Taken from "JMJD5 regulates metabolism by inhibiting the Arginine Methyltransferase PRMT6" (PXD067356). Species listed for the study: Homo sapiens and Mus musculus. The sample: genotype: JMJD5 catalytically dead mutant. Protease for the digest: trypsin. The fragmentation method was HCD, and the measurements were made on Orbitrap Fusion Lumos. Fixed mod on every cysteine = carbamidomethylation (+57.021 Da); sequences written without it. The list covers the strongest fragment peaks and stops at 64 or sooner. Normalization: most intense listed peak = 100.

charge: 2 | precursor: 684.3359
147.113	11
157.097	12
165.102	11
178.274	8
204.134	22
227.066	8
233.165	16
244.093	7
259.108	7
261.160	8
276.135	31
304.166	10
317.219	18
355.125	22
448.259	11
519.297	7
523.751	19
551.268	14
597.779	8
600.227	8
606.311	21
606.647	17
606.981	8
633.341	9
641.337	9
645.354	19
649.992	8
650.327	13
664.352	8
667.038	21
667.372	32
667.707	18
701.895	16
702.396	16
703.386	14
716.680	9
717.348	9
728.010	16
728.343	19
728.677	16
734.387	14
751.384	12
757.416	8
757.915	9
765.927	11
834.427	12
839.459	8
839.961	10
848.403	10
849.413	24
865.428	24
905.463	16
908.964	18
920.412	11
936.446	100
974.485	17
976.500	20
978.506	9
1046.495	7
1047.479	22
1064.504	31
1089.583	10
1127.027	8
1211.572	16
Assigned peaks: 147.11 -> y1 +K, 204.13 -> y2 +G, 317.22 -> y3 +L, 448.26 -> y4 +M, 519.30 -> y5 +A, 633.34 -> y6 +N, 734.39 -> y7 +T, 849.41 -> y8 +D, 936.45 -> y9 +S, 1064.50 -> y10 +Q, 1211.57 -> y11 +F, 157.10 -> b1 +[Carbamyl]-L, 304.17 -> b2 +F, 920.41 -> b8, 1046.50 -> y10-H2O, 1047.48 -> y10-NH3, 523.75 -> y10-H2O 2+, 597.78 -> y11-NH3 2+
Match: [Carbamyl]-LFQSDTNAMLGK
Probability correct: 85%
Other contenders: none of these, 15%
Modified residues: carbamylation on the N-terminus
Chemical formula: C58H94N16O20S
Theoretical neutral mass: 1366.6551 Da
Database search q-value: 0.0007
Measured neutral mass: 1366.657 Da
Order taken from the database: none